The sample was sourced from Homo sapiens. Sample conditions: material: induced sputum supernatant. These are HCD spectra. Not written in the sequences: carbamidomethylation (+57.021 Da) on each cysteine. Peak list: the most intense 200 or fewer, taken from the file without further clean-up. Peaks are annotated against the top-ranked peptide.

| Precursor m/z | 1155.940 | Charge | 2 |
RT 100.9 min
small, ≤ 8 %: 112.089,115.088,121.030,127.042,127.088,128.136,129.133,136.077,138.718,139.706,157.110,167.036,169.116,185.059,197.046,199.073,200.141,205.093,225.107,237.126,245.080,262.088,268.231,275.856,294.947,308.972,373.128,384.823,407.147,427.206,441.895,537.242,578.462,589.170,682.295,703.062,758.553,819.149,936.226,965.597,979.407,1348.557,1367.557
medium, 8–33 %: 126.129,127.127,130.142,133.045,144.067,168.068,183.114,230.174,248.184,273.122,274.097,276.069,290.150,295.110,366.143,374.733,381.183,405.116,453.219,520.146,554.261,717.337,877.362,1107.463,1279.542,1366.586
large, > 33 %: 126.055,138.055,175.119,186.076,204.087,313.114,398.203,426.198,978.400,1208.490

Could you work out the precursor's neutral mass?
The calculation (m/z − 1.00728) × 2 returns 2309.865 Da.

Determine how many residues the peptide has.
It contains 19 residues.

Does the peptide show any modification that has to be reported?
Yes, as follows: cyclisation to pyroglutamate on the N-terminus.

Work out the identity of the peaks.
175.119 y1 +R
290.150 y2 +D
453.219 y3 +Y
554.261 y4 +T
717.337 y5 +Y
877.362 y6 +C
978.400 y7 +T
1107.463 y8 +E
1208.490 y9 +T
1279.542 y10 +A
1366.586 y11 +S
199.073 b2 +(-17.03)-QS
313.114 b3 +N
426.198 b4 +I
157.110 y1-H2O
273.122 y2-NH3
537.242 y4-NH3
1348.557 y11-H2O
295.110 b3-H2O
112.089 Imm-R-NH3
133.045 Imm-C(cam)
136.077 Imm-Y
979.407 y7 M+1

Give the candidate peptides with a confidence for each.
(-17.03)-QSNICDEDSATETCYTYDR (prob. 0.99)